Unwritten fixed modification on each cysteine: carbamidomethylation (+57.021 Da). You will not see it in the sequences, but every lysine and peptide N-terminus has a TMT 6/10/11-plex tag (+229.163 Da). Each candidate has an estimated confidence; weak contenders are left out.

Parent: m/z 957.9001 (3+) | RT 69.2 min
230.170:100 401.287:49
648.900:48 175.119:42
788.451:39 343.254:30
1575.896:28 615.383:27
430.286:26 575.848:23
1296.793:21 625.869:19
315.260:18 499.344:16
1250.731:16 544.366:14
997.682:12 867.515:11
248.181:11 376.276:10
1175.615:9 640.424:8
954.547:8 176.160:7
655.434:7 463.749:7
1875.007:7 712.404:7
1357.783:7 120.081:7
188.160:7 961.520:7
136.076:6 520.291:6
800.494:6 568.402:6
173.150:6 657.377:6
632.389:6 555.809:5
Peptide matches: {"LSPIKPSDPIDYKDVDLLR": 0.99}
Mods: only the fixed ones
Molecular formula: C123[13C]12H222N27[15N]3O37
Calculated monoisotopic mass: 2870.6726 Da
Matched intensity: 80%
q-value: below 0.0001
From protein: Small ribosomal subunit protein bS18 (rpsR, Q31P66)
Species: Synechococcus elongatus
Measured neutral mass: 2870.678 Da
Stretches of unproven order: P3-I4, P6-D8, P9-D11, Y12-D14, V15-D16
Fragment annotation:
| m/z | ion |
|---|---|
| 175.119 | y1 |
| 401.287 | y3 |
| 615.383 | y5 |
| 1250.731 | y8 |
| 625.869 | y8 2+ |
| 1575.896 | y11 |
| 788.451 | y11 2+ |
| 1875.007 | y14 |
| 343.254 | b1 |
| 430.286 | b2 |
| 640.424 | b4 |
| 997.682 | b5 |
| 499.344 | b5 2+ |
| 1296.793 | b8 |
| 648.900 | b8 2+ |
| 712.404 | y6-H2O |
| 315.260 | a1 |
| 568.402 | int. PIK |
| 655.434 | int. SPIK |
| 657.377 | int. KPSD |
| 867.515 | int. PIKPSD |
| 961.520 | int. PIDYKD |
| 136.076 | imm(Y) |
| 230.170 | cleaved tag |

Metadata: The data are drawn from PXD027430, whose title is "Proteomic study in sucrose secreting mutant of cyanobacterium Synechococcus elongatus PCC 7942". The analysed material came from Synechococcus elongatus PCC 7942 = FACHB-805. Proteomic analysis of a Synechococcus elongatus PCC 7942 strain engineered for inducible sucrose secretion, to see how sucrose export changes the proteome. Samples were TMT-labelled and pooled, so the single run holds several conditions mixed together. The sample: strain: PCC 7942. Proteolysis: trypsin. MS used: Q Exactive HF.